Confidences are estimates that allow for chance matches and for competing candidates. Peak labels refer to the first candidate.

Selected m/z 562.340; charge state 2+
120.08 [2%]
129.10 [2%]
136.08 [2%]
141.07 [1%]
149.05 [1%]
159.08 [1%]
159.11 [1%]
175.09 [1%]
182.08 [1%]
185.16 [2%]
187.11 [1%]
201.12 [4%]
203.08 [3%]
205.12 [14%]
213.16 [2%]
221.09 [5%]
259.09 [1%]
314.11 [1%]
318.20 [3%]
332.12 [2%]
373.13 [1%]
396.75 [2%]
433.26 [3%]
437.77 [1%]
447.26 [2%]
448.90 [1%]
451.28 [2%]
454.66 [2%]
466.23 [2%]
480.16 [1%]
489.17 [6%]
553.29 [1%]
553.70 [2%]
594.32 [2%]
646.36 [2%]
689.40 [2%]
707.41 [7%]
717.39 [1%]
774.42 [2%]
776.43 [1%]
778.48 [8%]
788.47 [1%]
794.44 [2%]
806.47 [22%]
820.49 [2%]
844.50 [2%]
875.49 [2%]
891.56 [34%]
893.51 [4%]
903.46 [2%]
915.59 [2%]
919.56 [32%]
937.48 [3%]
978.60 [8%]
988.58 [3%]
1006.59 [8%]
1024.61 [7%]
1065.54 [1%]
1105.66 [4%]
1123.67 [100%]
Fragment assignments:
205.12 → y2 +SV
318.20 → y3 +I
915.59 → y8
466.23 → b4
594.32 → b5 +K
707.41 → b6 +I
806.47 → b7 +V
919.56 → b8 +I
1006.59 → b9 +S
187.11 → y2-H2O
689.40 → b6-H2O
788.47 → b7-H2O
451.28 → b8-H2O^2+
988.58 → b9-H2O
778.48 → a7
891.56 → a8
978.60 → a9
1123.67 → parent
Peptide: [-17.0265]-QPKEKIVISV
Reliability: confident
Elemental formula: C52H90N12O15
Calculated monoisotopic mass: 1122.6649 Da
Intensity explained: 74%
Cleavages seen: 7 of 9
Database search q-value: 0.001
Protein: Abnormal spindle-like microcephaly-associated protein (ASPM, Q8IZT6)
Residues whose order the peaks leave open: Q1-P2, K3-E4

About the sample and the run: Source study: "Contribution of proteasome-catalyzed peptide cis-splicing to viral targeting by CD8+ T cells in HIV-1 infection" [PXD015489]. Sample: Homo sapiens. Recorded for this sample: strain: C8166; material: T cell line cells; treatment: HIV-1 IIIB infection; extract: HLA class I-bound peptides (W6/32 immunoprecipitation). There was no protease digestion in this experiment. MS instrument: Orbitrap Fusion Lumos.